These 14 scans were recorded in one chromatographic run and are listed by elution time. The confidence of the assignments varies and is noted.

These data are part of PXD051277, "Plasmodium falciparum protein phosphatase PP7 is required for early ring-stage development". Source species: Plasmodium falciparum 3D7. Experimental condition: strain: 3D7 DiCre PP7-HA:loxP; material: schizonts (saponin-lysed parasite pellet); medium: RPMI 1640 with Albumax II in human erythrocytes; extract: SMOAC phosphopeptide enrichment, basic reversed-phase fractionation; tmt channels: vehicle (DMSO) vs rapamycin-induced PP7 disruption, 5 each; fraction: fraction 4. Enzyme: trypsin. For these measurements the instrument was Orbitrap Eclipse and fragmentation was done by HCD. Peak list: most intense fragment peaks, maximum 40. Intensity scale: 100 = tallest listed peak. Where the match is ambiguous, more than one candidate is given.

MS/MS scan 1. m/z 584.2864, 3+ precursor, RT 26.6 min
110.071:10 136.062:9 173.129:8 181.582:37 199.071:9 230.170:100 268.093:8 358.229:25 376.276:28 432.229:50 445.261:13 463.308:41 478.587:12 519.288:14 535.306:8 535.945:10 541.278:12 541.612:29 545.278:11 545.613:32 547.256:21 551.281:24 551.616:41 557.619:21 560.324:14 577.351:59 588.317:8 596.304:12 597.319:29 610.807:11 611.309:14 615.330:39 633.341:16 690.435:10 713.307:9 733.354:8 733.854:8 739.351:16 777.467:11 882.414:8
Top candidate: (tmt)-QSS(ph)M(ox)TNSINSK(tmt), 0.70; else (tmt)-QSSM(ox)T(ph)NSINSK(tmt), 0.20
Source protein: Uncharacterized protein (PF3D7_0822900, Q8IB63)
Fragment annotation, taking the likeliest candidate:
230.170  intact tag
358.229  b(1)
376.276  y(1)
445.261  b(2)
463.308  y(2)
560.324  y(3)-NH3
577.351  y(3)
690.435  y(4)
777.467  y(5)

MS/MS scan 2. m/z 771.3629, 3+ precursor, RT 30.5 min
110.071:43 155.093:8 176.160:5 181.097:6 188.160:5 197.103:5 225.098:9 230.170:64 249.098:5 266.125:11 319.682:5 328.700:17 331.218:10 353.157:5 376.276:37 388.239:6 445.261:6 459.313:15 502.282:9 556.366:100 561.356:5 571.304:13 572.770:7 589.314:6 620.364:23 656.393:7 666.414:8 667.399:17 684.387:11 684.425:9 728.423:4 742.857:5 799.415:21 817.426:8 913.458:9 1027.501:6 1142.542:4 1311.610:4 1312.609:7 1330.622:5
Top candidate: (tmt)-TGGGSLDNNNTS(ph)HQPM(ox)K(tmt), 0.40; else (tmt)-TGGGSLDNNNT(ph)SHQPM(ox)K(tmt), 0.40; else (tmt)-TGGGS(ph)LDNNNTSHQPM(ox)K(tmt), 0.20
Source protein: Chromodomain-helicase-DNA-binding protein 1 homolog, putative (PF3D7_1023900, Q8IJG6)
Fragment annotation, taking the likeliest candidate:
110.071  Imm-H
230.170  intact tag
331.218  b(1)
376.276  y(1)
388.239  b(2)
445.261  b(3)
459.313  y(2)-CH4SO
502.282  b(4)
556.366  y(3)-CH4SO
571.304  b(5)-H2O
589.314  b(5)
620.364  y(3)
684.387  b(6)-H2O
684.425  y(4)-CH4SO
799.415  b(7)-H2O
817.426  b(7)
913.458  b(8)-H2O
1027.501  b(9)-H2O

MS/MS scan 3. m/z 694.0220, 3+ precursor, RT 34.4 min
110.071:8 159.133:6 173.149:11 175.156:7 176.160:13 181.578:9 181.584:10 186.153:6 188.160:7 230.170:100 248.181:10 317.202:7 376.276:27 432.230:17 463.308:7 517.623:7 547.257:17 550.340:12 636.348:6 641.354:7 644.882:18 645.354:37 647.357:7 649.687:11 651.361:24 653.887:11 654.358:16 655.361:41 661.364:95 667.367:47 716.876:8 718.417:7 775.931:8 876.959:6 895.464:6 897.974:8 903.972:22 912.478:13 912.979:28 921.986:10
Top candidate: (tmt)-SDDRESK(tmt)SS(ph)SSK(tmt), 0.50; else (tmt)-SDDRES(ph)K(tmt)SSSSK(tmt), 0.25; else (tmt)-SDDRESK(tmt)S(ph)SSSK(tmt), 0.20
Source protein: Early transcribed membrane protein 4 (PF3D7_0423700, Q8IFM9)
Fragment annotation, taking the likeliest candidate:
230.170  intact tag
317.202  b(1)
376.276  y(1)
432.230  b(2)
463.308  y(2)
547.257  b(3)
550.340  y(3)
661.364  prec-H3PO4+++
716.876  b(9)-H3PO4++
718.417  y(9)-H3PO4++
775.931  y(10)-H3PO4++

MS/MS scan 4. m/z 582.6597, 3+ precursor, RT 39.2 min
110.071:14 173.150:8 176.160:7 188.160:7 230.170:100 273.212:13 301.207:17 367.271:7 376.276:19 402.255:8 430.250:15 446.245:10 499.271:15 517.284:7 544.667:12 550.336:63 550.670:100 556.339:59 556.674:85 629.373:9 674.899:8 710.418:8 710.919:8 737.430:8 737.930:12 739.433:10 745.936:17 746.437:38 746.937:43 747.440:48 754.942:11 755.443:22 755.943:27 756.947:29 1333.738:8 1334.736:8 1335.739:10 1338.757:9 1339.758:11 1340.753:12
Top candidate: (tmt)-AESVT(ph)SEK(tmt)K(tmt), 0.45; else (tmt)-AESVTS(ph)EK(tmt)K(tmt), 0.35; else (tmt)-AES(ph)VTSEK(tmt)K(tmt), 0.05
Source protein: Polyadenylate-binding protein-interacting protein 1, putative (PF3D7_1107300, Q8IIS9)
Fragment annotation, taking the likeliest candidate:
230.170  intact tag
273.212  a(1)
301.207  b(1)
367.271  y(2)++
376.276  y(1)
402.255  a(2)
430.250  b(2)
499.271  b(3)-H2O
517.284  b(3)

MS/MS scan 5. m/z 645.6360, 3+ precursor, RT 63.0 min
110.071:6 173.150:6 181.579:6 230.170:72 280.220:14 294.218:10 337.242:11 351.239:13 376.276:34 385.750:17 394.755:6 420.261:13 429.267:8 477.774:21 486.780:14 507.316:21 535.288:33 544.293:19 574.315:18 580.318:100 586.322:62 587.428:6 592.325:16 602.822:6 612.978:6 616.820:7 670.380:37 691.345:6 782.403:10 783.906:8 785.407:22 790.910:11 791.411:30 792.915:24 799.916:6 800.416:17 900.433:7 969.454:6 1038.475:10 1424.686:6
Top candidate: (tmt)-K(tmt)NS(ph)S(ph)DDYMK(tmt), 0.95
Source protein: Major facilitator superfamily domain-containing protein, putative (PF3D7_1203400, Q8I611)
Fragment annotation:
230.170  intact tag
294.218  b(1)++
351.239  b(2)++
376.276  y(1)
385.750  b(3)-H3PO4++
507.316  y(2)
587.428  b(1)
612.978  prec-H3PO4+++
670.380  y(3)
785.407  y(4)
900.433  y(5)
969.454  y(6)-H3PO4

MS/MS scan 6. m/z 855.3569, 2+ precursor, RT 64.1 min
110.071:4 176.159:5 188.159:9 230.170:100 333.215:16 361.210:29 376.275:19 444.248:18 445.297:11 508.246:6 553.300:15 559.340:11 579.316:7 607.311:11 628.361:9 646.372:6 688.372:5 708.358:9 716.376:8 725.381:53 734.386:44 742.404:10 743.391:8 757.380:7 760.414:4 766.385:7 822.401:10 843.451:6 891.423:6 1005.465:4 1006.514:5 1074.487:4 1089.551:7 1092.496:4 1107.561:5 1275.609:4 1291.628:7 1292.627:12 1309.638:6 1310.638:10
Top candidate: (tmt)-MM(ox)YT(ph)NSNS(ph)K(tmt), 0.60; else (tmt)-MM(ox)Y(ph)TNSNS(ph)K(tmt), 0.35
Source protein: Uncharacterized protein (PF3D7_1308000, C0H5A5)
Fragment annotation, taking the likeliest candidate:
230.170  intact tag
333.215  a(1)
361.210  b(1)
376.275  y(1)
444.248  b(2)-CH4SO
445.297  y(2)-H3PO4
508.246  b(2)
559.340  y(3)-H3PO4
607.311  b(3)-CH4SO
646.372  y(4)-H3PO4
760.414  y(5)-H3PO4

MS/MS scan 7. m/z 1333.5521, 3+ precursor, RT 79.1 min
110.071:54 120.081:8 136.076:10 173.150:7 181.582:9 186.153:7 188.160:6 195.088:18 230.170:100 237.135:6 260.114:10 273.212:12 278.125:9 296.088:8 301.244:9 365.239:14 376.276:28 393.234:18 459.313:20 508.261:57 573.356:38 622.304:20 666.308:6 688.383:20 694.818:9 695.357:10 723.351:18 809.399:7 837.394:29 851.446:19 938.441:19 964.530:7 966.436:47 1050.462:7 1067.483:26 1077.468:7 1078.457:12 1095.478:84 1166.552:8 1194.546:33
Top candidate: (tmt)-YDNTNEEVHGM(ox)FQSDEEYDNNNLY(ph)DNM(ox)K(tmt), 0.60; else (tmt)-YDNTNEEVHGM(ox)FQS(ph)DEEYDNNNLYDNM(ox)K(tmt), 0.15; else (tmt)-YDNTNEEVHGM(ox)FQSDEEY(ph)DNNNLYDNM(ox)K(tmt), 0.15
Fragment annotation, taking the likeliest candidate:
110.071  Imm-H
120.081  Imm-F
136.076  Imm-Y
195.088  int(HG)
230.170  intact tag
237.135  int(VH)
365.239  a(1)
376.276  y(1)
393.234  b(1)
459.313  y(2)-CH4SO
508.261  b(2)
573.356  y(3)-CH4SO
622.304  b(3)
666.308  b(9)++
688.383  y(4)-CH4SO
694.818  b(10)++
695.357  a(4)
723.351  b(4)
809.399  a(5)
837.394  b(5)
938.441  a(6)
966.436  b(6)
1067.483  a(7)
1077.468  b(7)-H2O
1078.457  b(7)-NH3
1095.478  b(7)
1166.552  a(8)
1194.546  b(8)

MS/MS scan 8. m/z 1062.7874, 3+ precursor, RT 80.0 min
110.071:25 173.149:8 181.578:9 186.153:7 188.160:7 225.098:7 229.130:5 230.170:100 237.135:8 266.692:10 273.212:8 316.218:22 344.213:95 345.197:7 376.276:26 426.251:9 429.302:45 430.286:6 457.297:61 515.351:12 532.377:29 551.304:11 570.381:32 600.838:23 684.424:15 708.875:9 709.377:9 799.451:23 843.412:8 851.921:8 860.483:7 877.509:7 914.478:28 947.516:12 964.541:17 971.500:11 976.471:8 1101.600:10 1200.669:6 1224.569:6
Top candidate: (tmt)-NILNDDGS(ph)S(ph)DGNDTDVHSM(ox)FDRK(tmt), 0.30; else (tmt)-NILNDDGSS(ph)DGNDTDVHS(ph)M(ox)FDRK(tmt), 0.15; else (tmt)-NILNDDGSS(ph)DGNDT(ph)DVHSM(ox)FDRK(tmt), 0.15; else (tmt)-NILNDDGS(ph)SDGNDTDVHS(ph)M(ox)FDRK(tmt), 0.10
Fragment annotation, taking the likeliest candidate:
110.071  Imm-H
225.098  int(HS)
230.170  intact tag
237.135  int(VH)
266.692  y(2)++
316.218  a(1)
344.213  b(1)
376.276  y(1)
429.302  a(2)
457.297  b(2)
515.351  y(2)-NH3
532.377  y(2)
570.381  b(3)
684.424  b(4)
799.451  b(5)
877.509  y(5)-CH4SO
914.478  b(6)
964.541  y(6)-CH4SO
971.500  b(7)
1101.600  y(7)-CH4SO
1200.669  y(8)-CH4SO

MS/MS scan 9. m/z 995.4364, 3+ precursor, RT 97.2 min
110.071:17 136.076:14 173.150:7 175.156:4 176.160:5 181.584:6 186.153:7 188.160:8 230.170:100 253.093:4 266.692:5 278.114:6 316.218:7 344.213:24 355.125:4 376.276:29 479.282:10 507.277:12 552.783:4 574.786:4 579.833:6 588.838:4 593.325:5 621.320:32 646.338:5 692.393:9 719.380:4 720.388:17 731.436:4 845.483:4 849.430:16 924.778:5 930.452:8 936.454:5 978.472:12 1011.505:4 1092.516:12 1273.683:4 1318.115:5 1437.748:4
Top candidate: (tmt)-NYNVEENMEY(ph)DSLNNFS(ph)RK(tmt), 0.55; else (tmt)-NYNVEENMEY(ph)DS(ph)LNNFSRK(tmt), 0.35; else (tmt)-NYNVEENMEYDS(ph)LNNFS(ph)RK(tmt), 0.05
Source protein: Syntaxin, Qa-SNARE family (PF3D7_1104100, Q8IIW1)
Fragment annotation, taking the likeliest candidate:
136.076  Imm-Y
230.170  intact tag
266.692  y(2)++
278.114  int(YN)
316.218  a(1)
344.213  b(1)
376.276  y(1)
479.282  a(2)
507.277  b(2)
588.838  y(8)-H3PO4++
593.325  a(3)
621.320  b(3)
692.393  a(4)
720.388  b(4)
849.430  b(5)
978.472  b(6)
1092.516  b(7)

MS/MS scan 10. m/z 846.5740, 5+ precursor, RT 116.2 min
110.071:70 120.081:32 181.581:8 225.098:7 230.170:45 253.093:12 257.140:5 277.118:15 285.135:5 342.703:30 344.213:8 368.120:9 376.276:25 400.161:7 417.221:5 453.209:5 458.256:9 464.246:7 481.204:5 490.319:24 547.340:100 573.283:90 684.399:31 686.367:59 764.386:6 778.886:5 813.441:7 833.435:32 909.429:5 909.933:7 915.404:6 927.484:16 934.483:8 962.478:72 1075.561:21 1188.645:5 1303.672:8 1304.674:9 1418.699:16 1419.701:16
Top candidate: (tmt)-NNDIFEILDDHFDEDS(ph)DRPEDM(ox)NSINEHGNK(tmt), 0.55; else (tmt)-NNDIFEILDDHFDEDSDRPEDM(ox)NS(ph)INEHGNK(tmt), 0.45
Source protein: ATP-dependent RNA helicase DDX60, putative (PF3D7_0903400, Q8I3B4)
Fragment annotation, taking the likeliest candidate:
110.071  Imm-H
120.081  Imm-F
225.098  int(DH-CO)
230.170  intact tag
253.093  int(DH)
257.140  int(HF-CO)
277.118  int(FE)
285.135  int(HF)
342.703  y(4)++
344.213  b(1)
368.120  int(DDH)
376.276  y(1)
400.161  int(DHF)
458.256  b(2)
464.246  y(6)++
481.204  int(LDDH)
490.319  y(2)
547.340  y(3)
573.283  b(3)
684.399  y(4)
686.367  b(4)
813.441  y(5)
833.435  b(5)
909.429  b(13)++
909.933  b(13)++ M+1
927.484  y(6)
934.483  a(6)
962.478  b(6)
1075.561  b(7)
1188.645  b(8)
1303.672  b(9)
1304.674  b(9) M+1
1418.699  b(10)
1419.701  b(10) M+1

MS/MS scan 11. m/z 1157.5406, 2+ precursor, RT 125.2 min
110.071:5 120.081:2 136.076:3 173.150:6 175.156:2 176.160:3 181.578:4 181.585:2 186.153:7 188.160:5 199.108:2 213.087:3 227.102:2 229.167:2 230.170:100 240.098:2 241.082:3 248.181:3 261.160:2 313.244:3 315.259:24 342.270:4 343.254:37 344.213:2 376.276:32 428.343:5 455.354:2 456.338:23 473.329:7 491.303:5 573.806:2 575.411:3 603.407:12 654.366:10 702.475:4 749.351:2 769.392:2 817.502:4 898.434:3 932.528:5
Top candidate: (tmt)-IIFVDDTTS(ph)DEDYDK(tmt), 0.40; else (tmt)-IIFVDDT(ph)TSDEDYDK(tmt), 0.35; else (tmt)-IIFVDDTT(ph)SDEDYDK(tmt), 0.25
Source protein: CTP synthase (PF3D7_1410200, Q8ILZ3)
Fragment annotation, taking the likeliest candidate:
120.081  Imm-F
136.076  Imm-Y
230.170  intact tag
261.160  int(IF)
315.259  a(1)
343.254  b(1)
376.276  y(1)
428.343  a(2)
456.338  b(2)
491.303  y(2)
575.411  a(3)
603.407  b(3)
654.366  y(3)
702.475  b(4)
769.392  y(4)
817.502  b(5)
898.434  y(5)
932.528  b(6)

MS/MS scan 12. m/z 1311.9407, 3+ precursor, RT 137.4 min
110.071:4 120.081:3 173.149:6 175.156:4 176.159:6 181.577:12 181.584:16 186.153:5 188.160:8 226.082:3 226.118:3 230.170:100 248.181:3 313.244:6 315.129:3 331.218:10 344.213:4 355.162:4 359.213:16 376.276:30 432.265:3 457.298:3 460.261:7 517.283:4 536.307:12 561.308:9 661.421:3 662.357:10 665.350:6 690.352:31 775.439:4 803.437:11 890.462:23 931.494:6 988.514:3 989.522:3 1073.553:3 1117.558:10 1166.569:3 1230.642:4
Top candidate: (tmt)-ETTEIQGEIMGETK(tmt)S(ph)S(ph)IEADFEPQEC(cam)K(tmt), 0.45; else (tmt)-ETTEIQGEIMGET(ph)K(tmt)SS(ph)IEADFEPQEC(cam)K(tmt), 0.25; else (tmt)-ETTEIQGEIMGET(ph)K(tmt)S(ph)SIEADFEPQEC(cam)K(tmt), 0.25
Source protein: Coronin (PF3D7_1251200, Q8I4S2)
Fragment annotation, taking the likeliest candidate:
120.081  Imm-F
226.118  int(PQ)
230.170  intact tag
315.129  int(QGE)
331.218  a(1)
355.162  int(EPQ)
359.213  b(1)
376.276  y(1)
432.265  a(2)
460.261  b(2)
536.307  y(2)
561.308  b(3)
662.357  a(4)
665.350  y(3)
690.352  b(4)
775.439  a(5)
803.437  b(5)
890.462  y(5)
931.494  b(6)
988.514  b(7)
989.522  b(7) M+1
1117.558  b(8)
1166.569  y(7)
1230.642  b(9)

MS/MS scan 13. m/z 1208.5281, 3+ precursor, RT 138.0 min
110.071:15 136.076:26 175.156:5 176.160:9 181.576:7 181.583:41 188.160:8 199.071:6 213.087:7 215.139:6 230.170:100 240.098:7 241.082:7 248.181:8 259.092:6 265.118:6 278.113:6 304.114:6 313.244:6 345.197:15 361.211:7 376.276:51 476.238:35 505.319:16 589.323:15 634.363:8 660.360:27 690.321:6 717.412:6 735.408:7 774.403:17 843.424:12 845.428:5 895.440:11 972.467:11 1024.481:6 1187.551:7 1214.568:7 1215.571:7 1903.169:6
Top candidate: (tmt)-MDLANS(ph)EQNYLEGDLTSDMYEC(cam)TEEK(tmt), 0.80
Fragment annotation:
136.076  Imm-Y
215.139  int(LT)
230.170  intact tag
241.082  int(EE-H2O)
259.092  int(EE)
278.113  int(NY)
304.114  int(TSD)
361.211  b(1)
376.276  y(1)
476.238  b(2)
505.319  y(2)
589.323  b(3)
634.363  y(3)
660.360  b(4)
735.408  y(4)
774.403  b(5)
843.424  b(6)-H3PO4
895.440  y(5)
972.467  b(7)-H3PO4
1024.481  y(6)
1187.551  y(7)
1214.568  b(9)-H3PO4
1215.571  b(9)-H3PO4 M+1

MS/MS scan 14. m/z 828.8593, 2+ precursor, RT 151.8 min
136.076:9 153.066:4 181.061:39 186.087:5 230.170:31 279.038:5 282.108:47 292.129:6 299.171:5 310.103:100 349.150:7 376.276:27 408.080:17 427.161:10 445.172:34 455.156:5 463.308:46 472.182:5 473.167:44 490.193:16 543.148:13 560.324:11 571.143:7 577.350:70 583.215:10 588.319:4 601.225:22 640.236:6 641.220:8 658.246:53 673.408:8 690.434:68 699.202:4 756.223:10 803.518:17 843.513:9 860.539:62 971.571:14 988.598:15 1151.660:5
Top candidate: (ac)-S(ph)S(ph)EYQGLLNSK(tmt), 0.99
Source protein: COPI associated protein (PF3D7_1409400, Q8IM01)
Fragment annotation:
136.076  Imm-Y
186.087  int(QG)
230.170  intact tag
279.038  b(2)-H3PO4
292.129  int(YQ)
299.171  int(QGL)
349.150  int(YQG)
376.276  y(1)
408.080  b(3)-H3PO4
463.308  y(2)
560.324  y(3)-NH3
571.143  b(4)-H3PO4
577.350  y(3)
673.408  y(4)-NH3
690.434  y(4)
699.202  b(5)-H3PO4
756.223  b(6)-H3PO4
803.518  y(5)
843.513  y(6)-NH3
860.539  y(6)
971.571  y(7)-NH3
988.598  y(7)
1151.660  y(8)